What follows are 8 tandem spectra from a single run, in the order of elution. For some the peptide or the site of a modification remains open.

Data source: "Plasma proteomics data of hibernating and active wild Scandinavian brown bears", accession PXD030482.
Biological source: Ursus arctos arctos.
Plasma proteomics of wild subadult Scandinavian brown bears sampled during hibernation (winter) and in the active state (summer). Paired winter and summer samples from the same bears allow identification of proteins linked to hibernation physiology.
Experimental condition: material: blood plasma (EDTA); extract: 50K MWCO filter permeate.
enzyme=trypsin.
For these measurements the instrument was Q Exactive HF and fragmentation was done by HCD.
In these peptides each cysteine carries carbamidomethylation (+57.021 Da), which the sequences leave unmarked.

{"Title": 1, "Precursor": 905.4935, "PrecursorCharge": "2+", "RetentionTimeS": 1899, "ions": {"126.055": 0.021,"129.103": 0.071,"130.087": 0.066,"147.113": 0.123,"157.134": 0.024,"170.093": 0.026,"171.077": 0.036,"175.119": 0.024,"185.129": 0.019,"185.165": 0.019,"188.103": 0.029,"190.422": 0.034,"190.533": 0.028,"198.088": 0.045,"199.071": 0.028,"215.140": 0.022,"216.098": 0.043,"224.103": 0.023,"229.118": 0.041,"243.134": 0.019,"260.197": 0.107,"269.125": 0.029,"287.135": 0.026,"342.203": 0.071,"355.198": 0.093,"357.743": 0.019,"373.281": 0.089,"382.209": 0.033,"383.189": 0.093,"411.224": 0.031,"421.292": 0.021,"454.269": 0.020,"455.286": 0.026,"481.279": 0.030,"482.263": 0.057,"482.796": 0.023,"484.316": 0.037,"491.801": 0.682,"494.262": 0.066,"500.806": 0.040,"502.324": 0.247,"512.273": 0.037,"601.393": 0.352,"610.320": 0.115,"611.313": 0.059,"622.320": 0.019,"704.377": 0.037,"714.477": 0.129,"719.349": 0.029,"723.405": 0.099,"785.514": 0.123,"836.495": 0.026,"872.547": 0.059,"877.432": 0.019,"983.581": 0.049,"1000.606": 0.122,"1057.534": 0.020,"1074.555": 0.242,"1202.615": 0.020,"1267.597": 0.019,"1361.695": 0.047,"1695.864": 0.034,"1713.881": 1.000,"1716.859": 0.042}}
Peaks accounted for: 129.103 is y1-H2O; 130.087 is y1-NH3; 147.113 is y1; 260.197 is y2; 373.281 is y3; 719.349 is b13++; 1267.597 is b11; 1361.695 is y12
Top hit: VVLHPDYS(+27.99)NVDIGLIK, very low, 25% / (+27.99)-VVLHPDYSNVDIGLIK, very low, 10%
The fragments leave the site open.

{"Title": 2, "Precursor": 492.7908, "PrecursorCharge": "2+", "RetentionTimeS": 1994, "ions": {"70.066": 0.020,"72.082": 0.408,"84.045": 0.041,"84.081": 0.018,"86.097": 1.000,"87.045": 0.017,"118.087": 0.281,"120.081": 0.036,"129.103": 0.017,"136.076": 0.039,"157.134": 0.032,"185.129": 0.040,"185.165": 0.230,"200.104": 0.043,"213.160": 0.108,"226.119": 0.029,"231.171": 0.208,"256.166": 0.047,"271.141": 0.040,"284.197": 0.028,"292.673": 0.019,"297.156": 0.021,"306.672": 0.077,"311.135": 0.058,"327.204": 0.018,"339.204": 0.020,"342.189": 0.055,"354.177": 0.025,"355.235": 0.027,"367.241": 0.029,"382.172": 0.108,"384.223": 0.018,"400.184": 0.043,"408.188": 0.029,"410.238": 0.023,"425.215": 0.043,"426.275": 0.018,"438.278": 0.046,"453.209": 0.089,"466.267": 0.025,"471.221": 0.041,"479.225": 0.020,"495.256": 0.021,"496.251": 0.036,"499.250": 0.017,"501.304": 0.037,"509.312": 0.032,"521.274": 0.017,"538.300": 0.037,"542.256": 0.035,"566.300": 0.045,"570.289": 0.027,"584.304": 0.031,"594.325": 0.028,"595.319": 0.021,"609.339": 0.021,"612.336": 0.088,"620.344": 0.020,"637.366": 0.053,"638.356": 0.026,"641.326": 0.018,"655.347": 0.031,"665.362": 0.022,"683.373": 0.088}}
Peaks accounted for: 72.082 is immonium V; 84.045 is immonium Q-NH3; 86.097 is immonium L/I; 118.087 is y1; 157.134 is internal AL-CO; 185.129 is internal AL; 185.165 is a2; 200.104 is internal AQ; 213.160 is b2; 231.171 is y2; 256.166 is internal AAL; 271.141 is internal AQA; 284.197 is b3; 355.235 is y4-H2O; 384.223 is internal QAAL; 400.184 is internal AT(+27.99)AQ; 466.267 is b5-H2O; 501.304 is y5; 594.325 is b6-H2O; 612.336 is b6; 665.362 is b7-H2O; 683.373 is b7
Top hit: LVAT(+27.99)AQAALV, moderate, 80%

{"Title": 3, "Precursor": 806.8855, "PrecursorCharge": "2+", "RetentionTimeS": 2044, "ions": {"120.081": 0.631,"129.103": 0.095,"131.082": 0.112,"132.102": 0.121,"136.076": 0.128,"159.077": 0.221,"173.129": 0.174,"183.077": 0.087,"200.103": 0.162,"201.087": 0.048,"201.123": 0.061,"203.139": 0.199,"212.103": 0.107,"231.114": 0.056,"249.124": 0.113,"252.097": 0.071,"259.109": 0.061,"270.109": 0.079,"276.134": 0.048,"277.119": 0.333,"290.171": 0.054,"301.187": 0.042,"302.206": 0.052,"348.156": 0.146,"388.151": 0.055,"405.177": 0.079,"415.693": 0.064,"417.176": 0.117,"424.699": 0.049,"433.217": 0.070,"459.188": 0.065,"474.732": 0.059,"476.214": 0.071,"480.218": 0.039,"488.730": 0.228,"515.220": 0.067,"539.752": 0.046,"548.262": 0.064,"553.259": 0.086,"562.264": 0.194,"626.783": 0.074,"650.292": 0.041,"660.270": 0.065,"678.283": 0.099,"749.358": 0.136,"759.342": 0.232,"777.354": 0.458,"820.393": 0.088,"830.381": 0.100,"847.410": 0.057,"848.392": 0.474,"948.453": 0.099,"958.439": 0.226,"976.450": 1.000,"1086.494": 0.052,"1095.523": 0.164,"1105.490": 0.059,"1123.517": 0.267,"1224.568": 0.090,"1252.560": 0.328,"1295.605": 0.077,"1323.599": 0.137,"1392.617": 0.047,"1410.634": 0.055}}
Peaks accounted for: 120.081 is immonium F; 132.102 is y1; 136.076 is immonium Y; 159.077 is a2; 183.077 is internal EA-H2O; 200.103 is internal AQ; 201.087 is internal EA; 203.139 is y2; 249.124 is internal FE-CO; 259.109 is internal FE-H2O; 276.134 is internal QF; 277.119 is internal FE; 290.171 is y3; 348.156 is internal FEA; 405.177 is internal QFE; 415.693 is b8-H2O++; 424.699 is b8++; 476.214 is internal AQFE; 480.218 is b9-NH3++; 488.730 is b9++; 515.220 is b5; 553.259 is b10-H2O++; 562.264 is b10++; 626.783 is b11++; 650.292 is a6; 660.270 is b6-H2O; 678.283 is b6; 749.358 is a7; 759.342 is b7-H2O; 777.354 is b7; 820.393 is a8; 830.381 is b8-H2O; 848.392 is b8; 948.453 is a9; 958.439 is b9-H2O; 976.450 is b9; 1095.523 is a10; 1123.517 is b10; 1224.568 is a11; 1252.560 is b11; 1295.605 is a12; 1323.599 is b12; 1392.617 is b13-H2O; 1410.634 is b13
Top hit: EGGRDYVAQFEASAL, very high, 99%
Calculated monoisotopic mass: 1611.7529 Da
Bond coverage: 10 of 14

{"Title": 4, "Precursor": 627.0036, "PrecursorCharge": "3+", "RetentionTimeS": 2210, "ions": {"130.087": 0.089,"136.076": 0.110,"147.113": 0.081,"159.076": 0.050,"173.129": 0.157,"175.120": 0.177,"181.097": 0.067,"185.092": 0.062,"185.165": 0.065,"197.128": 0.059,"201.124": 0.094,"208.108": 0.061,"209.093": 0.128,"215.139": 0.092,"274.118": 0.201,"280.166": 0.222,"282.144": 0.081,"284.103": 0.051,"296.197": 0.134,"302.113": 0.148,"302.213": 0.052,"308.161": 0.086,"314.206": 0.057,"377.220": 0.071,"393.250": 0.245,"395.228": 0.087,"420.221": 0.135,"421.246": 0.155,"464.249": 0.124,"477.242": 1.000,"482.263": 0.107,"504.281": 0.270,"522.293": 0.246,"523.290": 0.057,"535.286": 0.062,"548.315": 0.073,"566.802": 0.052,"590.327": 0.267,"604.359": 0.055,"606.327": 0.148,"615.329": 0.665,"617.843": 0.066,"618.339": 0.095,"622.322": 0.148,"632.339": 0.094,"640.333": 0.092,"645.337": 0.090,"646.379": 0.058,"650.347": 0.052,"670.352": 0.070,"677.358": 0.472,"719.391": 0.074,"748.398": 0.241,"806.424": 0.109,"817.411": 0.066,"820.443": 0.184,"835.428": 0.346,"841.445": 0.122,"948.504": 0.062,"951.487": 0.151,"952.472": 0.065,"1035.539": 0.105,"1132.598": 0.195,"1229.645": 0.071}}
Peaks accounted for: nothing assigned
Top hit: not identified

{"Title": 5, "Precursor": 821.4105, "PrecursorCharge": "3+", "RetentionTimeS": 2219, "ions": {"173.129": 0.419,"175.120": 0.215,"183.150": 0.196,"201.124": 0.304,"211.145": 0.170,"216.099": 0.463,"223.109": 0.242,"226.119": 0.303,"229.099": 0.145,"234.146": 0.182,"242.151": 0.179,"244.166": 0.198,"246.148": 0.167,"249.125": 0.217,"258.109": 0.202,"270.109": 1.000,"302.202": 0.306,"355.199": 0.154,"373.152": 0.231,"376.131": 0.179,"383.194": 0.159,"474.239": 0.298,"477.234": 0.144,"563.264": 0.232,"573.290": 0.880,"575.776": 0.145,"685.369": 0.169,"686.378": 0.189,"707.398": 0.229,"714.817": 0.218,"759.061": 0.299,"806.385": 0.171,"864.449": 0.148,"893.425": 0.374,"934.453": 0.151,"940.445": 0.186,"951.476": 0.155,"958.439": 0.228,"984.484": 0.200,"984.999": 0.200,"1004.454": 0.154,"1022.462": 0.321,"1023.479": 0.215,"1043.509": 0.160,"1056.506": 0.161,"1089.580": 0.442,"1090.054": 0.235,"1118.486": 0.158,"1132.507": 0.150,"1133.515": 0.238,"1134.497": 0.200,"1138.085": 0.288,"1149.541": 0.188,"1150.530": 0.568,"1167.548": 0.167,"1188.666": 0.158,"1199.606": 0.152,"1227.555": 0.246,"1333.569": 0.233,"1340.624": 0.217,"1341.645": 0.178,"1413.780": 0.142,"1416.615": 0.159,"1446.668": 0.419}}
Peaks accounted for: 234.146 is y2; 477.234 is y4; 685.369 is b6; 806.385 is y7; 893.425 is y8; 984.484 is b18-H2O++; 984.999 is b18-NH3++; 1004.454 is y9-H2O; 1022.462 is y9; 1132.507 is y10-H2O; 1133.515 is y10-NH3; 1149.541 is b21-H2O++; 1150.530 is y10; 1199.606 is b11
Top hit: WKVDGVIQN(+0.98)TGIQESVTEQDSK, moderate, 65% / WKVDGVIQ(+0.98)NTGIQESVTEQDSK, very low, 10% / WKVDGVIQNTGIQESVTEQDSK via the M+1 peak, very low, 10%

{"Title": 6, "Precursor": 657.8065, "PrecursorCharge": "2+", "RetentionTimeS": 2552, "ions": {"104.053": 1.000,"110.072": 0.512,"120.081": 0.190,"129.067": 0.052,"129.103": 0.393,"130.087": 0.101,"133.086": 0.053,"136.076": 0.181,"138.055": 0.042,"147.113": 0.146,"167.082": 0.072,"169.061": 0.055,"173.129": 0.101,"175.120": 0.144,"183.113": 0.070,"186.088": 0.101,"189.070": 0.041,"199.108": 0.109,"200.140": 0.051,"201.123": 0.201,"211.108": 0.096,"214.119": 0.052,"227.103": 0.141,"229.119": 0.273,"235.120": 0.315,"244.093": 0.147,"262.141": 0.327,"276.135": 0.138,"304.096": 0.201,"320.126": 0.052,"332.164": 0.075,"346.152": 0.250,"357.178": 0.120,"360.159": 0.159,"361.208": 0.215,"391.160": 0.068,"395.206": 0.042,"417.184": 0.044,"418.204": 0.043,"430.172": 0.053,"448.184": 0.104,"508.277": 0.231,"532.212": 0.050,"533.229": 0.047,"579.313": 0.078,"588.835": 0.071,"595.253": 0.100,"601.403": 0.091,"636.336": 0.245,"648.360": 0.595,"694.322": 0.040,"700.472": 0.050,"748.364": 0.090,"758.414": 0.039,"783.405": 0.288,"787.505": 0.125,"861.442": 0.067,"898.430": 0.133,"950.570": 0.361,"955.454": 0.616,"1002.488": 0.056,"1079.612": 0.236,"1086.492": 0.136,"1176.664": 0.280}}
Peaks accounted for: 104.053 is immonium M; 120.081 is immonium F; 129.067 is internal GA; 129.103 is y1-H2O; 130.087 is y1-NH3; 147.113 is y1; 189.070 is internal MG; 201.123 is a2; 211.108 is b2-H2O; 229.119 is b2; 262.141 is y2; 276.135 is internal FGA; 304.096 is internal MGD; 320.126 is internal GDF; 332.164 is a3; 360.159 is b3; 361.208 is y3; 391.160 is internal DFGA; 417.184 is b4; 508.277 is y4; 532.212 is b5; 579.313 is y5; 636.336 is y6; 783.405 is y7; 898.430 is y8; 955.454 is y9; 1086.492 is y10
Top hit: (+27.99)-TVMGDFGAFVDK, moderate, 75% / T(+27.99)VMGDFGAFVDK, very low, 15%
The fragments leave the site open.

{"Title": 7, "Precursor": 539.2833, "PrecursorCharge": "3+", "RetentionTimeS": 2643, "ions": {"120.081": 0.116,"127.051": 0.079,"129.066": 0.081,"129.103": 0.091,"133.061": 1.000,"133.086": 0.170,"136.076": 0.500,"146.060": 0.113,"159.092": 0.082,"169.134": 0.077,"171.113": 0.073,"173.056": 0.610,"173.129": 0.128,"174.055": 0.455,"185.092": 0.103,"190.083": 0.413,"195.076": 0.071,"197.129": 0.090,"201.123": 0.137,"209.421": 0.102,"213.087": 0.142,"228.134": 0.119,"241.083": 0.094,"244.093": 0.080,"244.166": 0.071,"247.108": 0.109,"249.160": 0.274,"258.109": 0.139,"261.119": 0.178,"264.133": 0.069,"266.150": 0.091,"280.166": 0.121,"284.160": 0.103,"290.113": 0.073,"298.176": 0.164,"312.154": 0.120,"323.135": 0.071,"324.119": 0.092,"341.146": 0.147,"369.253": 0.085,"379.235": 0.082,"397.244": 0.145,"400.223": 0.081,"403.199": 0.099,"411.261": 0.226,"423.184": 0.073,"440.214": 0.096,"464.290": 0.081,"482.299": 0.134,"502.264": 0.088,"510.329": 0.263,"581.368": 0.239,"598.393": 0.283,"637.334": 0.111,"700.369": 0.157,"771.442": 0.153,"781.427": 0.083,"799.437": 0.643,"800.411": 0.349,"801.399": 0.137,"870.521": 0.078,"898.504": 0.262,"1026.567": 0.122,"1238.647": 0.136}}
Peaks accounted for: 129.066 is internal AG; 133.061 is y1; 159.092 is immonium W; 169.134 is a2; 171.113 is internal VA; 173.056 is y2-NH3; 173.129 is internal SI-CO; 185.092 is internal PS; 190.083 is y2; 197.129 is b2; 201.123 is internal SI; 228.134 is internal VQ; 244.093 is y3-NH3; 258.109 is internal QE; 261.119 is y3; 266.150 is b3-H2O; 280.166 is internal PSI-H2O; 284.160 is b3; 290.113 is internal AW(+31.99); 298.176 is internal PSI; 369.253 is a4; 379.235 is b4-H2O; 397.244 is b4; 403.199 is internal LAW(+31.99); 411.261 is internal PSIL; 482.299 is internal PSILA; 502.264 is internal LAW(+31.99)V; 510.329 is b5; 581.368 is b6; 700.369 is internal PSILAW(+31.99); 771.442 is a7; 781.427 is b7-H2O; 799.437 is b7; 898.504 is b8; 1026.567 is b9; 1238.647 is b11-H2O
Top hit: VPSILAW(+31.99)VQETVAGN, high, 90%
Calculated monoisotopic mass: 1614.8253 Da
Bond coverage: 11 of 14

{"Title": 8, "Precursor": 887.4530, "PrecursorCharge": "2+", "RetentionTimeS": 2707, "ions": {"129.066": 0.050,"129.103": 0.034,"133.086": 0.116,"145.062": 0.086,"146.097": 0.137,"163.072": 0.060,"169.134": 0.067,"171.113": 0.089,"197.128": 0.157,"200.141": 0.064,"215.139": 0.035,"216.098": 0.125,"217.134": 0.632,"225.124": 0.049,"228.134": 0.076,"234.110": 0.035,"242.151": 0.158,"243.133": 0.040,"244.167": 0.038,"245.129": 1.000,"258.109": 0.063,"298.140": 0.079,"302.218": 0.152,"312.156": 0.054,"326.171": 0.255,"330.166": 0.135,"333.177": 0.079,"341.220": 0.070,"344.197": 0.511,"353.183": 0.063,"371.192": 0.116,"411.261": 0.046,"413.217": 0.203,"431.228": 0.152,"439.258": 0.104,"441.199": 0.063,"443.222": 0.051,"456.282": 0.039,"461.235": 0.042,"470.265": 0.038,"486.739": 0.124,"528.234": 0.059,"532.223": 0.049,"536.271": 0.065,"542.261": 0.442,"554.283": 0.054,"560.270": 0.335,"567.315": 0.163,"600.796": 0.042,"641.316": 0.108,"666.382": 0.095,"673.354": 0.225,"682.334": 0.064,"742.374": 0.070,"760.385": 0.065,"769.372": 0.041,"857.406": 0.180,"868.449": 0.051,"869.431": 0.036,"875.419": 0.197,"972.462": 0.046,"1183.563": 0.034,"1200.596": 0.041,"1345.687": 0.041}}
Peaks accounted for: 129.066 is internal AG; 145.062 is y2-H2O; 163.072 is y2; 169.134 is internal PV-CO; 171.113 is internal VA; 197.128 is internal PV; 200.141 is internal QV-CO; 215.139 is internal EL-CO; 216.098 is y3-H2O; 217.134 is a2; 225.124 is internal EL-H2O; 228.134 is internal QV; 234.110 is y3; 242.151 is internal LQ; 243.133 is internal EL; 245.129 is b2; 312.156 is internal DPV; 326.171 is internal PVE; 330.166 is internal SEL; 333.177 is y4; 341.220 is internal LQV; 344.197 is b3; 353.183 is internal ELQ-H2O; 371.192 is internal ELQ; 413.217 is b4-H2O; 431.228 is b4; 439.258 is internal PVEL; 441.199 is internal DPVE; 443.222 is y5-H2O; 461.235 is y5; 542.261 is b5-H2O; 560.270 is b5; 567.315 is internal PVELQ; 666.382 is internal PVELQV; 673.354 is b6; 742.374 is b7-H2O; 760.385 is b7; 857.406 is b8-H2O; 875.419 is b8; 972.462 is b9
Top hit: (+26.02)-AFVSELSDPVELQVAGS, high, 90%
Calculated monoisotopic mass: 1772.8832 Da
Bond coverage: 12 of 16